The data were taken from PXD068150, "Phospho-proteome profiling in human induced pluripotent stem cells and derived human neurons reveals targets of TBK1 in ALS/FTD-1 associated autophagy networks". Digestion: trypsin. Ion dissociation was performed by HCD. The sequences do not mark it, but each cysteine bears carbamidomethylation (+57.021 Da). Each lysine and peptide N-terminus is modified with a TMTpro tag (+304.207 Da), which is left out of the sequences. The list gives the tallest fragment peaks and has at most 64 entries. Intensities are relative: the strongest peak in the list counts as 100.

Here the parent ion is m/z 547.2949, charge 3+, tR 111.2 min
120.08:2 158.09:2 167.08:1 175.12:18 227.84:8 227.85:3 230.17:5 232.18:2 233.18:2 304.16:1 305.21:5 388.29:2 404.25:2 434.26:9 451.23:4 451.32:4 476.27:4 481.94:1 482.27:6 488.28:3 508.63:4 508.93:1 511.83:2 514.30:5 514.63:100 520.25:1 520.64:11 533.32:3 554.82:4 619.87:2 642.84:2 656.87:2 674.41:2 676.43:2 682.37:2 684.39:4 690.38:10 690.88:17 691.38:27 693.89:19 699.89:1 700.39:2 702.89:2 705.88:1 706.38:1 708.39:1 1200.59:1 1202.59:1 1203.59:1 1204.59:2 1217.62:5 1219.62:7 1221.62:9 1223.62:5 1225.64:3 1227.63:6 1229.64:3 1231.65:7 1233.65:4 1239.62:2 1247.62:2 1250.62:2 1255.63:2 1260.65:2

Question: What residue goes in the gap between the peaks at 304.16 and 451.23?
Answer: The peaks are 147.07 apart, matching phenylalanine (F) with residue mass 147.07.

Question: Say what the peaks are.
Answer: [(175.12, "y1 +R"), (304.16, "y2 +E"), (451.23, "y3 +F"), (434.26, "b1 +E"), (533.32, "b2 +V"), (511.83, "b4++ +GK"), (158.09, "y1-NH3"), (520.25, "y4-H3PO4"), (554.82, "y7-H3PO4++"), (619.87, "b6-H3PO4++"), (684.39, "b7-H3PO4++"), (514.63, "precursor-H3PO4+++"), (120.08, "F immonium"), (305.21, "tag ion")]

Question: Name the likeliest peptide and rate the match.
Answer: EVGKS(ph)FER (firm)

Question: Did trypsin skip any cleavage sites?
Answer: 1 left uncut: after K4.

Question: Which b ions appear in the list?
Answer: b1, b2 and b4.

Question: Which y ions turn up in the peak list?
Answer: y1, y2 and y3.